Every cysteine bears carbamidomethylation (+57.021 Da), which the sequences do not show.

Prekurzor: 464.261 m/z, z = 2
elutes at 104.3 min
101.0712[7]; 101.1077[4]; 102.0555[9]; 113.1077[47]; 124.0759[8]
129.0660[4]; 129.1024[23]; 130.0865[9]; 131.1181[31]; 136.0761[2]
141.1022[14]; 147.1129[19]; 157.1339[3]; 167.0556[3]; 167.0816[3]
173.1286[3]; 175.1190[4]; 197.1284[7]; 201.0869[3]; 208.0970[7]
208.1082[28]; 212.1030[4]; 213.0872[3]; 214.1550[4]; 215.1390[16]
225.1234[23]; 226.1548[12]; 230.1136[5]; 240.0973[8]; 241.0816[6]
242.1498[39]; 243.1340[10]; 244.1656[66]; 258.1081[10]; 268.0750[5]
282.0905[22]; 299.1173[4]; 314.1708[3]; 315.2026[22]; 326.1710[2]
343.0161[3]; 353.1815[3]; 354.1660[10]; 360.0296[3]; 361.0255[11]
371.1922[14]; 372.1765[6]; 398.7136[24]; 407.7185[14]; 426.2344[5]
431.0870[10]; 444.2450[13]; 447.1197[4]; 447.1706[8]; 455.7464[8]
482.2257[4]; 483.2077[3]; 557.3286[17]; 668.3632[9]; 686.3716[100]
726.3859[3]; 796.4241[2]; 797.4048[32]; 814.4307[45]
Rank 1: IQEIEAPK, 50%; IQELEAPK, 50%
Mass alone cannot separate the I and L versions.
Peaks accounted for, taking the likeliest candidate:
686.3716,y6
244.1656,y2
814.4307,y7
242.1498,b2
797.4048,y7-NH3
398.7136,y7-H2O^2
225.1234,b2-NH3
129.1024,y1-H2O
315.2026,y3
147.1129,y1
557.3286,y5
215.1390,internal EI-CO
371.1922,b3
407.7185,y7^2
444.2450,y4
226.1548,y2-H2O
354.1660,b3-NH3
243.1340,internal EI
258.1081,internal QE
668.3632,y6-H2O
102.0555,E immonium
130.0865,y1-NH3
455.7464,parent-NH3^2
240.0973,internal QE-H2O
101.0712,Q immonium
372.1765,internal EIE
230.1136,internal QE-CO
426.2344,y4-H2O
101.1077,K immonium
214.1550,a2
314.1708,internal IEA
201.0869,internal EA
353.1815,b3-H2O
796.4241,y7-H2O

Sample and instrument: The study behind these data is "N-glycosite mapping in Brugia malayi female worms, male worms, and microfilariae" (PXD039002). Sample organism: Brugia malayi. Sample conditions: material: whole worms; time: adult male; treatment: PNGase F deglycosylation in 18O water; extract: total tryptic peptides (no enrichment). Protein cleavage by trypsin. The instrument was Q Exactive.